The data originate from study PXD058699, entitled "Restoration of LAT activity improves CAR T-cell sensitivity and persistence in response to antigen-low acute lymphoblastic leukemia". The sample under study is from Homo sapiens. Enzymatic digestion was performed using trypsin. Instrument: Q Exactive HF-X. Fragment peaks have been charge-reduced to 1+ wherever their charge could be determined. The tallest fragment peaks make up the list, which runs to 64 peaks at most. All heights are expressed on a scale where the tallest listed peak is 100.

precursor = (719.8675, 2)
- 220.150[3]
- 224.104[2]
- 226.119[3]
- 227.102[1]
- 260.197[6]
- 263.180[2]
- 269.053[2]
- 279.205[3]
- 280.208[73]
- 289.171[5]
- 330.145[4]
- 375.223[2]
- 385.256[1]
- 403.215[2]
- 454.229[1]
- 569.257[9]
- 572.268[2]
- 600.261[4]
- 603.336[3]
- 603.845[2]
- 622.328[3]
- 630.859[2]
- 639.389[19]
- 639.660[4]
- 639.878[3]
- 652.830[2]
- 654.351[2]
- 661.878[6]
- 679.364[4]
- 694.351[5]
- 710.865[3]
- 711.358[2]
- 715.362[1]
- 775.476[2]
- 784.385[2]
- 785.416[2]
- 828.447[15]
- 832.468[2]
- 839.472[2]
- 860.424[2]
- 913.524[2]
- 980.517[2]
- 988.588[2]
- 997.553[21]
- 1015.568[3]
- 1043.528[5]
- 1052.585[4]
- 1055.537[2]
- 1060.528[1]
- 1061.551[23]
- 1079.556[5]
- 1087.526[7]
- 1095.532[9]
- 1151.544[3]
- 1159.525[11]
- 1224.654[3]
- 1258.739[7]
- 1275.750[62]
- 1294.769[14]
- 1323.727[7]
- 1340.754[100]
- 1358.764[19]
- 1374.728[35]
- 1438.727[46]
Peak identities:
280.208 → y2
839.472 → y7
1052.585 → y9
220.150 → b2
600.261 → b5
784.385 → b7
1159.525 → b10
263.180 → y2-NH3
775.476 → y7-CH4SO
988.588 → y9-CH4SO
289.171 → b3-H3PO4
403.215 → b4-H3PO4
1061.551 → b10-H3PO4
1095.532 → b10-CH4SO
572.268 → a5
710.865 → parent-H2O++
711.358 → parent-NH3++
1438.727 → parent
Matches:
1) R[Label:13C(6)]GS[Phospho]NVALM[Oxidation]LDVR[Label:13C(6)] (prob. 99%)
Mods: a heavy SILAC label on R1, phosphorylation on S3, oxidation on M8 and a heavy SILAC label on R12 | Formula: C43[13C]12H100N19O21PS | Calculated monoisotopic mass: 1437.7202 Da | Error: +0.2 ppm | Measured neutral mass: 1437.720 Da | Order not shown by the fragments: R1-G2, N4-V5, A6-L7, M8-D10, V11-R12